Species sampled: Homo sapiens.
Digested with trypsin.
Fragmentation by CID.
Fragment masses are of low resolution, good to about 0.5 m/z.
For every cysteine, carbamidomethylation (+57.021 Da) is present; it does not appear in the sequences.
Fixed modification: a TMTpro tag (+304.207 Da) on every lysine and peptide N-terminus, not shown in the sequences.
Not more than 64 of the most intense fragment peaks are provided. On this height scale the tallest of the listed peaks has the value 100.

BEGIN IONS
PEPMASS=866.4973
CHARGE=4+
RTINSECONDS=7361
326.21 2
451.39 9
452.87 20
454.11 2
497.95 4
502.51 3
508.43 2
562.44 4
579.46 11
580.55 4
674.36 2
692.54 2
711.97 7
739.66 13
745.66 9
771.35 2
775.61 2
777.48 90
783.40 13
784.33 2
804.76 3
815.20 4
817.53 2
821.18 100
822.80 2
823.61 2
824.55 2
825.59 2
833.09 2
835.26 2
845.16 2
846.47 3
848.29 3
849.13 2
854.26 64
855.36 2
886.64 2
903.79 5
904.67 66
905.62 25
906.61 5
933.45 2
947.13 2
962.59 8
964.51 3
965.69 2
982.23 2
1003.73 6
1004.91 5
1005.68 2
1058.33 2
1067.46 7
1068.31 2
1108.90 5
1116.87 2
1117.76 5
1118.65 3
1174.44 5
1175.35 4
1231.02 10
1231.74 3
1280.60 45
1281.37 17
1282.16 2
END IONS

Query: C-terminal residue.
Lysine, written K.

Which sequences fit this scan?
TGVKPDASDQEPEGLTLLVPDIQK (0.99)

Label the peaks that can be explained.
451.39  y1
579.46  y2
692.54  y3
904.67  y5
452.87  y5^2
1003.73  y6
502.51  y6^2
1116.87  y7
497.95  b4^2
804.76  b10^2
982.23  b13^2
1117.76  b16^2
1174.44  b17^2
1231.02  b18^2
1280.60  b19^2
580.55  y2 isotope
905.62  y5 isotope
1004.91  y6 isotope

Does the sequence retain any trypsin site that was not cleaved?
No.

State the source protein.
Dual E2 ubiquitin-conjugating enzyme/E3 ubiquitin-protein ligase BIRC6 (BIRC6, Q9NR09), residues 4460 to 4483.